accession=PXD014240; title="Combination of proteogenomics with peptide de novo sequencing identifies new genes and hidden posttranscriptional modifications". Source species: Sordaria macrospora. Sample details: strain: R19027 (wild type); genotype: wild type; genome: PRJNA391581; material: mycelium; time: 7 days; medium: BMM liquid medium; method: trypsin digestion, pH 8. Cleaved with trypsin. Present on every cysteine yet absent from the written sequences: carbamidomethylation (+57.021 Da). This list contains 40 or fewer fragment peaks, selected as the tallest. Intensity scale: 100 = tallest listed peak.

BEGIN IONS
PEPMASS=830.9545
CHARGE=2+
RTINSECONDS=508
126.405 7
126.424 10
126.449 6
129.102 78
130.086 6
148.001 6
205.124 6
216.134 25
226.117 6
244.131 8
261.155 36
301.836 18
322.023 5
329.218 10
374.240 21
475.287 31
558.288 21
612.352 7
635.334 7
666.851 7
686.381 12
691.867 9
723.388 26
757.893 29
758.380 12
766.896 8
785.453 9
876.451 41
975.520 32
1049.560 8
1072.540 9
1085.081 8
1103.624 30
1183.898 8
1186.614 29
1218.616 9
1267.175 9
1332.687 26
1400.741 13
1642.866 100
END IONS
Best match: SKLNDKVTYHTLNK
Assignment confidence: 99%
Alternative assignments: none in contention
Mods: none
Matched intensity: 71%
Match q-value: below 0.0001
Source protein: Gylcosyl hydrolase 115 C-terminal domain-containing protein (SMACR_06373, A0A8S8ZMS3)
Observed mass: 1659.894 Da
Order taken from the database: S1-K2, N4-D5, T8-Y9
Fragment assignments: y1-H2O 129.10; y1-NH3 130.09; b2 216.13; y2-NH3 244.13; y2 261.16; b3 329.22; y3 374.24; y4 475.29; b5 558.29; y5 612.35; b11-H2O++ 635.33; y11++ 666.85; b6 686.38; b12-H2O++ 691.87; y12++ 723.39; b13++ 757.89; y6-NH3 758.38; b7 785.45; y7 876.45; y8 975.52; b9 1049.56; y9 1103.62; b10 1186.61; y11 1332.69; b12 1400.74